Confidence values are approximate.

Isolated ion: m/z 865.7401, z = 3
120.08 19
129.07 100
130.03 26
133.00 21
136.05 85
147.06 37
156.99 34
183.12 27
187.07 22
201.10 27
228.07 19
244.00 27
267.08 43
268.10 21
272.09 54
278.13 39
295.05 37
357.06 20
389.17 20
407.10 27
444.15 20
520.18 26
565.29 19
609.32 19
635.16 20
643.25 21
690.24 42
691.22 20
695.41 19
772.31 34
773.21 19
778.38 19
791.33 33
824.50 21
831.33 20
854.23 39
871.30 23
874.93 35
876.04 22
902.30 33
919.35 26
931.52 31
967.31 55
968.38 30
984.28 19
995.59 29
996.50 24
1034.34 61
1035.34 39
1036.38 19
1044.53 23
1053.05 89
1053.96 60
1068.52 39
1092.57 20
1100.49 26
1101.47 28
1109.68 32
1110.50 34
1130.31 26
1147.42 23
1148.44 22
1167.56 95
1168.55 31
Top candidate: AATN(+0.98)GHSVDIYSC(+57.02)ALDQTGLLEMK
Confidence: high, 85%
Modified residues: deamidation on N4 and carbamidomethylation on C13
Formula: C109H175N29O40S2
Monoisotopic mass: 2594.1993 Da
Intensity explained: 39%
Protein: Protein transport protein SEC23 (Sec23, A0A0B4K5Z8)
Protein positions: 346-369
Taxon: Drosophila melanogaster
Observed mass: 2594.198 Da
Order taken from the database: A1-T3, N4-D9, C13-A14, G19-L20
Fragment annotation:
120.08 19 ?
129.07 100 y1-H2O+
130.03 26 ?
133.00 21 ?
136.05 85 immonium Y
147.06 37 y1+
156.99 34 ?
183.12 27 ?
187.07 22 ?
201.10 27 ?
228.07 19 ?
244.00 27 b3+
267.08 43 ?
268.10 21 ?
272.09 54 ?
278.13 39 y2+
295.05 37 ?
357.06 20 ?
389.17 20 ?
407.10 27 y3+
444.15 20 ?
520.18 26 y4+
565.29 19 ?
609.32 19 b12++
635.16 20 ?
643.25 21 ?
690.24 42 y6+
691.22 20 y6+ iso1
695.41 19 ?
772.31 34 b15-H2O++
773.21 19 ?
778.38 19 ?
791.33 33 y7+
824.50 21 ?
831.33 20 ?
854.23 39 b9+
871.30 23 y15++
874.93 35 ?
876.04 22 ?
902.30 33 ?
919.35 26 y8+
931.52 31 ?
967.31 55 b10+
968.38 30 b10+ iso1
984.28 19 ?
995.59 29 ?
996.50 24 ?
1034.34 61 y9+
1035.34 39 y9+ iso1
1036.38 19 ?
1044.53 23 ?
1053.05 89 ?
1053.96 60 ?
1068.52 39 ?
1092.57 20 ?
1100.49 26 ?
1101.47 28 ?
1109.68 32 ?
1110.50 34 ?
1130.31 26 b11+
1147.42 23 y10+
1148.44 22 ?
1167.56 95 ?
1168.55 31 ?

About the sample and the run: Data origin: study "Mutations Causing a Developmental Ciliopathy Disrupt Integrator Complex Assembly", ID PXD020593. Species listed for the study: Drosophila melanogaster and Homo sapiens. The sample was digested using trypsin. For these measurements the instrument was Orbitrap Fusion. Fragment masses are of low resolution, good to about 0.5 m/z.